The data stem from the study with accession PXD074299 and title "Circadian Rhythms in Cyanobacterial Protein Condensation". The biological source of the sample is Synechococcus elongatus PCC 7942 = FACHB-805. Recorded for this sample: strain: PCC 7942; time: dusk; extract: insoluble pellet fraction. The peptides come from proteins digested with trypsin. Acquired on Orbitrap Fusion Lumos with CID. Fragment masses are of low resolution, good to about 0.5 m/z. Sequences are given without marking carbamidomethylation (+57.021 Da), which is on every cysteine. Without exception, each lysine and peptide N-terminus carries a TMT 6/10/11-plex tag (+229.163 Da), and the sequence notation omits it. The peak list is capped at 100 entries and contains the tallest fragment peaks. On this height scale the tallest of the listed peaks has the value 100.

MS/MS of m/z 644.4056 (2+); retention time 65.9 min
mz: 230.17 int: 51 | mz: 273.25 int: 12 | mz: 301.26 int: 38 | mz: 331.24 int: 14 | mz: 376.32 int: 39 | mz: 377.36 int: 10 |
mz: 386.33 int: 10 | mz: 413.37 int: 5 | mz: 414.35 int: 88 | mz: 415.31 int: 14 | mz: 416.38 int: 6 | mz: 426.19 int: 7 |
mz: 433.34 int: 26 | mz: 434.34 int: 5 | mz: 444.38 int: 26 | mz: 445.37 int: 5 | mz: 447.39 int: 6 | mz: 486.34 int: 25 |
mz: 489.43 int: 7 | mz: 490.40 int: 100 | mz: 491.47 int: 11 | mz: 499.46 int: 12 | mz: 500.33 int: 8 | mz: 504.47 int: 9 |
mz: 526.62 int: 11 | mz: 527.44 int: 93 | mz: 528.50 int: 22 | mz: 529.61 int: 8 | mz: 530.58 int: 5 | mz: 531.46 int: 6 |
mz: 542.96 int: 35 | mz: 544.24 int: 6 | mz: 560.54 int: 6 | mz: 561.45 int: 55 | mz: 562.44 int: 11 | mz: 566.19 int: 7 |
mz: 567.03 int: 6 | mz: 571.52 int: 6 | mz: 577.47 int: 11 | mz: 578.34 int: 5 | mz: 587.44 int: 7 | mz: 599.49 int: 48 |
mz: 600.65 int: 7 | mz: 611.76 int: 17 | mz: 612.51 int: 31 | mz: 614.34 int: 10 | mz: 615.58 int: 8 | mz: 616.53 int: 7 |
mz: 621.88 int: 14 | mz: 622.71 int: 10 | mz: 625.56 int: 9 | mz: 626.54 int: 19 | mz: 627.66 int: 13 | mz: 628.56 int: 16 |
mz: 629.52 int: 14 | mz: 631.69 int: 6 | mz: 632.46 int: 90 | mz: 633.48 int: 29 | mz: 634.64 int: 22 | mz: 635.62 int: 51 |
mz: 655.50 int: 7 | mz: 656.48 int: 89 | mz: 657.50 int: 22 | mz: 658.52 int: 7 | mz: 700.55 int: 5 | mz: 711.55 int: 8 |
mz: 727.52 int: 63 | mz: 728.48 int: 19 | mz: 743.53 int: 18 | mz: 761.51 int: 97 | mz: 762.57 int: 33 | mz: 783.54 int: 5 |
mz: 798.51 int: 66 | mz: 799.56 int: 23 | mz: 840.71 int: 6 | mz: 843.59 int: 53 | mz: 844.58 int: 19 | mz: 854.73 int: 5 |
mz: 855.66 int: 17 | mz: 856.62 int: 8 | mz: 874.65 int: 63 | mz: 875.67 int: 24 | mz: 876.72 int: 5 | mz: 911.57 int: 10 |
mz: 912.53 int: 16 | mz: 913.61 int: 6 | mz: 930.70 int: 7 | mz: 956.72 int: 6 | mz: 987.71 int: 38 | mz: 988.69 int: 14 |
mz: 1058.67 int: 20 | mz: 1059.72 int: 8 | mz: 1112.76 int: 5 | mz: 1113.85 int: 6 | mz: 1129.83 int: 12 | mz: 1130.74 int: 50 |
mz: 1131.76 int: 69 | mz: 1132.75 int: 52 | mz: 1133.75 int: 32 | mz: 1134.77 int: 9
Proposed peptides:
- ALIEAAGGK (confidence 99%)
Modifications: only the fixed ones
Theoretical neutral mass: 1286.7964 Da
Precursor error: +0.2 ppm
Bond coverage: 8 of 8
Observed mass: 1286.797 Da
Residues whose order the peaks leave open: none
Identified fragments: 376.32 is y1 | 433.34 is y2 | 490.40 is y3 | 561.45 is y4 | 632.46 is y5 | 761.51 is y6 | 874.65 is y7 | 987.71 is y8 | 301.26 is b1 | 414.35 is b2 | 527.44 is b3 | 656.48 is b4 | 727.52 is b5 | 798.51 is b6 | 855.66 is b7 | 912.53 is b8 | 743.53 is y6-H2O | 273.25 is a1 | 386.33 is a2 | 499.46 is a3 | 635.62 is precursor-H2O²⁺ | 377.36 is y1 isotope | 434.34 is y2 isotope | 491.47 is y3 isotope | 528.50 is b3 isotope | 562.44 is y4 isotope | 633.48 is y5 isotope | 657.50 is b4 isotope | 728.48 is b5 isotope | 762.57 is y6 isotope | 799.56 is b6 isotope | 856.62 is b7 isotope | 875.67 is y7 isotope | 913.61 is b8 isotope | 988.69 is y8 isotope